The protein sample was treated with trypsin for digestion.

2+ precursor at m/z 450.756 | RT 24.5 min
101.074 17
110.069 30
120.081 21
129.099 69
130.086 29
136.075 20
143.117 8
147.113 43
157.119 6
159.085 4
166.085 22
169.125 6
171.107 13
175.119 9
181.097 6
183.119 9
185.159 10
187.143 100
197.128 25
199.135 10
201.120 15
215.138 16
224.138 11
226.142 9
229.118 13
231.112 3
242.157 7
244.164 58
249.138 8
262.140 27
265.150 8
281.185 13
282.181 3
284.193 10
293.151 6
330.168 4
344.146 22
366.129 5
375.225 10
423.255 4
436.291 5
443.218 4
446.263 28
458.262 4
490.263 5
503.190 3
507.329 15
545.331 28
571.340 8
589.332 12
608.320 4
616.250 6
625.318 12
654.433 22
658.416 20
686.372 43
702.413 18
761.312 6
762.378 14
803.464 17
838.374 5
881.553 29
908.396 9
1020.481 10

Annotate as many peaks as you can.
y1 147.113, y2 244.164, y4 458.262, y5 571.340, y6 686.372, b2 215.138, b3 330.168, y1-NH3 130.086, b2-H2O 197.128, a2 187.143, internal DID 344.146

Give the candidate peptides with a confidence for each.
TLDIDVPK [95%]

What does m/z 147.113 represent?
Ion: y1. m/z: 147.113. Corresponds to the last residue (K), charge 1+.

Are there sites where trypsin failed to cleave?
Count: 0.

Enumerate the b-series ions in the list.
b2 and b3.